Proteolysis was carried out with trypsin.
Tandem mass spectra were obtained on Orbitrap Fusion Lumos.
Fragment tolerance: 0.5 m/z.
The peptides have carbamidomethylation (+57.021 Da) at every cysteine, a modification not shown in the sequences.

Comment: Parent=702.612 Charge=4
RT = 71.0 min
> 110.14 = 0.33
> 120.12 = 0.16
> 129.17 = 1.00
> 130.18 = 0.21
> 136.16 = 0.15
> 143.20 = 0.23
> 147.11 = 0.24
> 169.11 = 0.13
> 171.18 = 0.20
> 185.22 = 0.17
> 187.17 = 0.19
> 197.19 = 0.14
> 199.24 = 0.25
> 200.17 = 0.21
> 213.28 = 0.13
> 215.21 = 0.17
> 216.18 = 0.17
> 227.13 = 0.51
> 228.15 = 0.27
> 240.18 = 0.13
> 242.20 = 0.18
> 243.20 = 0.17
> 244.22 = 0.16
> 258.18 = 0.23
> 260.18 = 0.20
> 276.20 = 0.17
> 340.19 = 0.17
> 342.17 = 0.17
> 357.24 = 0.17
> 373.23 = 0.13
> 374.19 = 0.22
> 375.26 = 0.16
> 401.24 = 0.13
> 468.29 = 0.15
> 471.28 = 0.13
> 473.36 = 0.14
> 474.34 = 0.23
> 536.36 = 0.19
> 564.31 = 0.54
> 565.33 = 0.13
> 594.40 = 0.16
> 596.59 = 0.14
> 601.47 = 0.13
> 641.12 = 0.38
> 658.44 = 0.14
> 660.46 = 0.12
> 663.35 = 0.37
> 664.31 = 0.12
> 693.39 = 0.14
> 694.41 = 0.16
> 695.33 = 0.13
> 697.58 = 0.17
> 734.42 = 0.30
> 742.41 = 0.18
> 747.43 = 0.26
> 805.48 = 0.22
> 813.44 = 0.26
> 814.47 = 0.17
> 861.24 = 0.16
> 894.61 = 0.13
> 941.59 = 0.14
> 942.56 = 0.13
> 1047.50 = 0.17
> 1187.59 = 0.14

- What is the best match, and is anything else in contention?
  1. [Gln->pyro-Glu]-QLAMHVAASKPEFVKPEDVSADVVEK | near certain

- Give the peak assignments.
  - imm(H), 110.14
- imm(F), 120.12
- y1-H2O, 129.17
- y1, 147.11
- a2, 197.19
- y2-H2O, 258.18
- y2, 276.20
- y3-H2O, 357.24
- y7++, 374.19
- y3, 375.26
- y4, 474.34
- b5, 564.31
- b5 M+1, 565.33
- y11++, 594.40
- y12++, 658.44
- y6, 660.46
- b6, 663.35
- b6 M+1, 664.31
- b13++, 697.58
- b7, 734.42
- y7, 747.43
- b8, 805.48
- y16++, 894.61
- y11, 1187.59